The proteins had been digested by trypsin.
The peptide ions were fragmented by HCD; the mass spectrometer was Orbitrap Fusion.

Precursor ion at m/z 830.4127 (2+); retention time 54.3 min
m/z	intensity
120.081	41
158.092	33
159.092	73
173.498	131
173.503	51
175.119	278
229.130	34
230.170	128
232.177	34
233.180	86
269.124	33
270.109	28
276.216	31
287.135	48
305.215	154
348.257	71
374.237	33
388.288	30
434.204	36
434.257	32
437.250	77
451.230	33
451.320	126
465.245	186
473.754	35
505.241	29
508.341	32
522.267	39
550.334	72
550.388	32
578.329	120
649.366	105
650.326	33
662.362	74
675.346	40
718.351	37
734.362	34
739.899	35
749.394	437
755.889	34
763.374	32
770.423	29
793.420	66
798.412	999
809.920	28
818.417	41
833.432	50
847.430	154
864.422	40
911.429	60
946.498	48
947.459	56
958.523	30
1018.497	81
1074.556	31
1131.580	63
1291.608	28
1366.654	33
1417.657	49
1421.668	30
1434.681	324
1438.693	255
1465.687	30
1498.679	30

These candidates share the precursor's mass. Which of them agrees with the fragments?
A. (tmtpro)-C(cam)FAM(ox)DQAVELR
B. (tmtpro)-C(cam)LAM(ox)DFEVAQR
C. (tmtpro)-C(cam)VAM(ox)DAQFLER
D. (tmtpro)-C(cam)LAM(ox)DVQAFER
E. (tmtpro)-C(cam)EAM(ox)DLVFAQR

Best fit: D
Matches (b and y ions) = 2 for A, 7 for B, 2 for C, 10 for D and 2 for E.

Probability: 0.99
Ions assigned:
precursor-CH4SO++: 798.412
y6: 749.394
y1: 175.119
b1: 465.245
tag ion: 305.215
b5-CH4SO: 847.430
b2: 578.329
b3: 649.366
y9-CH4SO: 1018.497
a1: 437.250
a2: 550.334
y10-CH4SO: 1131.580
b5: 911.429
y8-CH4SO: 947.459
y2-NH3: 287.135
b6-CH4SO: 946.498
Imm-F: 120.081
y7: 864.422
y4: 522.267
y3-NH3: 434.204
y3: 451.230
y1-NH3: 158.092
y5: 650.326
b7-CH4SO: 1074.556
y4-NH3: 505.241